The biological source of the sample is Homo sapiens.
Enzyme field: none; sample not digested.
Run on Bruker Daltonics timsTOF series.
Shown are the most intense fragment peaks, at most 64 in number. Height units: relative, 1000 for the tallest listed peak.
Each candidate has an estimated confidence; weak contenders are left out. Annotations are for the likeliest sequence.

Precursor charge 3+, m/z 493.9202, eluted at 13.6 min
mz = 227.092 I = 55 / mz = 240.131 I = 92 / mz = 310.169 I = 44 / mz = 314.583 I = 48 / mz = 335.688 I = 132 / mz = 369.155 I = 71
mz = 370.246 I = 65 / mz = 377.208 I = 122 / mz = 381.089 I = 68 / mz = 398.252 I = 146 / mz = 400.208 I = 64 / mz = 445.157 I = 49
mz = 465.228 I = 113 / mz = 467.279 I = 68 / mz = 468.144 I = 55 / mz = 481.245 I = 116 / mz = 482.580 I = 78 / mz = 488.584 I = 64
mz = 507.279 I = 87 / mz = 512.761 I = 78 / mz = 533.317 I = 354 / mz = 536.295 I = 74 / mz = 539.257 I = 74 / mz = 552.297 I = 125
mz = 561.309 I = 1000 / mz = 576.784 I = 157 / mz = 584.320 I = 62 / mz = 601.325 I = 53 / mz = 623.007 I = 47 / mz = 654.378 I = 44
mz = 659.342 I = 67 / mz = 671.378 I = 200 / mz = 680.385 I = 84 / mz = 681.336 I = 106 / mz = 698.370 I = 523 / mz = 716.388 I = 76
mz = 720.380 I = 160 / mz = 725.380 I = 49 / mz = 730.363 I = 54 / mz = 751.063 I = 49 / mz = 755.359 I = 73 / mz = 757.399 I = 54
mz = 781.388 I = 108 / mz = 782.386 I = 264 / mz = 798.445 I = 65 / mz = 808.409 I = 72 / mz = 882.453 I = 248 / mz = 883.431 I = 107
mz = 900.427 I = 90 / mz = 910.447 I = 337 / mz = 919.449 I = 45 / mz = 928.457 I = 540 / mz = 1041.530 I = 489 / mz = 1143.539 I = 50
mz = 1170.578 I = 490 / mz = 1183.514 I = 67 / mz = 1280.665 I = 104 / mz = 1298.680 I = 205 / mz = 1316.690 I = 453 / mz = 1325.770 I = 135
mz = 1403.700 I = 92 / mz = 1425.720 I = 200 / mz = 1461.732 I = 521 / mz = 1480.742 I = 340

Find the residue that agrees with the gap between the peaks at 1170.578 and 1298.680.
A difference of 128.102 is observed; it matches lysine (K), residue mass 128.095.

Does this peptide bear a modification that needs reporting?
No.

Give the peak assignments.
b4 = 561.31, b7 = 928.46, b5 = 698.37, b9 = 1170.58, b8 = 1041.53, a4 = 533.32, b7-H2O = 910.45, y6 = 782.39, b10 = 1298.68, b9-H2O²⁺ = 576.78, b3 = 398.25, y4 = 552.30, b6-H2O = 781.39, y5 = 681.34, b10-H2O = 1280.67, b8-NH3²⁺ = 512.76, a3 = 370.25, b6²⁺ = 400.21, y7 = 919.45, y2 = 310.17

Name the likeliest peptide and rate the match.
1) RQIYHTELEKY - confident, 99%

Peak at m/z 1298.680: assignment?
m/z 1298.680 is due to b10, that is, the first 10 residues (RQIYHTELEK), charge 1+.

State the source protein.
Pre-B-cell leukemia transcription factor 1 (PBX1, P40424), residues 158 to 168 (not unique: other genes encoding it, 1).

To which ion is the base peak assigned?
The ion b4 accounts for m/z 561.309: the first 4 residues (RQIY), charge 1+.